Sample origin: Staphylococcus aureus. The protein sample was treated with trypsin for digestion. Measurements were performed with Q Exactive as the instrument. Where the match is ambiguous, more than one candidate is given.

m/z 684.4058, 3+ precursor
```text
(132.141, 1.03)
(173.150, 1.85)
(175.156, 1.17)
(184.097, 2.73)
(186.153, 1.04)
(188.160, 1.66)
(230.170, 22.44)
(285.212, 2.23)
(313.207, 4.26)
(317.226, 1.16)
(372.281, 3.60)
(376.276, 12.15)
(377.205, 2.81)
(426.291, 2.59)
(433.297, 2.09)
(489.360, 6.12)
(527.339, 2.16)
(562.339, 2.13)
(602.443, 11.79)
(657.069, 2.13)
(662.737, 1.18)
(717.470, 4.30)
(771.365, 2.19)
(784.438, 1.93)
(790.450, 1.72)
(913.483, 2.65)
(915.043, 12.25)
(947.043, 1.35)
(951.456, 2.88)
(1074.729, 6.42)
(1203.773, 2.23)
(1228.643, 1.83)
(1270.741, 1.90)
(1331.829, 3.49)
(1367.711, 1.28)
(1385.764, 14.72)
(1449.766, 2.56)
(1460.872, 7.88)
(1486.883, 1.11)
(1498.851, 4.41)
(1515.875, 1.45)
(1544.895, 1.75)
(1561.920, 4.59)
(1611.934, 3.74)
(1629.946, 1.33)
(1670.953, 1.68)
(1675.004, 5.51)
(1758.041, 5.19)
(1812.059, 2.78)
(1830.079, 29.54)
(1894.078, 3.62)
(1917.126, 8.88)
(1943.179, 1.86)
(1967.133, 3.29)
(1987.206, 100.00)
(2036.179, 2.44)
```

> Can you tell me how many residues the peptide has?
It has 11 residues.

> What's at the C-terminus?
That is lysine (K).

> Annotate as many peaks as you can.
376.276 → y1 +K[TMT6plex]
489.360 → y2 +I
602.443 → y3 +I
717.470 → y4 +D
1074.729 → y5 +K[TMT6plex]
1203.773 → y6 +E
1331.829 → y7 +Q
1460.872 → y8 +E
1561.920 → y9 +T
1675.004 → y10 +L
377.205 → b1 +[TMT6plex]-M[Oxidation]
1449.766 → b8
1544.895 → y9-NH3
426.291 → b2-CH4SO
527.339 → b3-CH4SO
784.438 → b5-CH4SO
913.483 → b6-CH4SO
1270.741 → b7-CH4SO
1385.764 → b8-CH4SO
1498.851 → b9-CH4SO
1611.934 → b10-CH4SO
230.170 → cleaved tag

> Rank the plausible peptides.
[TMT6plex]-M[Oxidation]LTEQEK[TMT6plex]DIIK[TMT6plex] - firm

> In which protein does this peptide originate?
nitric oxide dioxygenase (YHB, A0A0U1MVU7), residues 1 to 11 (other genes whose proteins hold it: 12).

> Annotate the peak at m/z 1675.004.
The peak at m/z 1675.004 is y10: the last 10 residues (LTEQEKDIIK), charge 1+.

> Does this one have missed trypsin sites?
1 altogether: after K7.

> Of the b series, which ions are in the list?
b1 and b8.